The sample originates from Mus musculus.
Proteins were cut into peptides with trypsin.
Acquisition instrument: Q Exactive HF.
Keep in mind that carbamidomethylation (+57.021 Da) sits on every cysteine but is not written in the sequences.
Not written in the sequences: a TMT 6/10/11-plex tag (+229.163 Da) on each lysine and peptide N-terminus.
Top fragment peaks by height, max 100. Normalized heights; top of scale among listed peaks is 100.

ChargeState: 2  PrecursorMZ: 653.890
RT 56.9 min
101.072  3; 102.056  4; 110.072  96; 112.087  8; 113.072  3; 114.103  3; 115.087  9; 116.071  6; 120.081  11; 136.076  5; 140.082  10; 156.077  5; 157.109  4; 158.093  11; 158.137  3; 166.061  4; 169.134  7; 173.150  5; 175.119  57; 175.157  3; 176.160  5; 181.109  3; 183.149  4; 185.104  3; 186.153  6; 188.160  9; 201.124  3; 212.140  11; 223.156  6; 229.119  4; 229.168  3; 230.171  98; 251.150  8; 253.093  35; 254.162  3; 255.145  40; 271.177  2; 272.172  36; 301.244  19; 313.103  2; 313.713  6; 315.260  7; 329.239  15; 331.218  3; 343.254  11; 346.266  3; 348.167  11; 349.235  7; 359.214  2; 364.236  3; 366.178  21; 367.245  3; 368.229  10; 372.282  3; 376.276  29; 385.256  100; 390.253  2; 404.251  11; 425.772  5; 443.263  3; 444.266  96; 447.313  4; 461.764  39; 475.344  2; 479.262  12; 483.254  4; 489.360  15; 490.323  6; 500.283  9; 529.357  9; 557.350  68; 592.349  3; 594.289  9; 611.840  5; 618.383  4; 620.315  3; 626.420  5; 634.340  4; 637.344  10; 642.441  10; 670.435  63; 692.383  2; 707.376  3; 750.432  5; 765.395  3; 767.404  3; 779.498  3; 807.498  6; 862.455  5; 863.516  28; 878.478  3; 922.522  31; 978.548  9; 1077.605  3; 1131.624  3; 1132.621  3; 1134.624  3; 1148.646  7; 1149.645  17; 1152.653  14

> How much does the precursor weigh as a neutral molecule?
1305.765 Da, where the mass equals 2 times (m/z − 1.00728).

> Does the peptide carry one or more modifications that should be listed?
No, none to report.

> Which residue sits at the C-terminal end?
Arginine (R).

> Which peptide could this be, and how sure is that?
VDLIHDLPR (0.99)

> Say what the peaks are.
110.072 [imm. H], 112.087 [imm. R-NH3], 157.109 [y1-H2O], 158.093 [y1-NH3], 175.119 [y1], 201.124 [internal DL-CO], 223.156 [internal IH-CO], 229.119 [internal DL], 230.171 [intact tag], 251.150 [internal IH], 253.093 [internal HD], 254.162 [y2-H2O], 255.145 [y2-NH3], 272.172 [y2], 301.244 [a1], 329.239 [b1], 364.236 [internal LIH], 366.178 [internal IHD], 367.245 [y3-H2O], 368.229 [y3-NH3], 385.256 [y3], 404.251 [b5++], 444.266 [b2], 461.764 [b6++], 479.262 [internal DLIH], 483.254 [y4-NH3], 500.283 [y4], 529.357 [a3], 557.350 [b3], 620.315 [y5-NH3], 637.344 [y5], 642.441 [a4], 670.435 [b4], 750.432 [y6], 779.498 [a5], 807.498 [b5], 863.516 [y7], 922.522 [b6]

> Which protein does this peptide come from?
Titin (Ttn, A2ASS6), residues 19744 to 19752.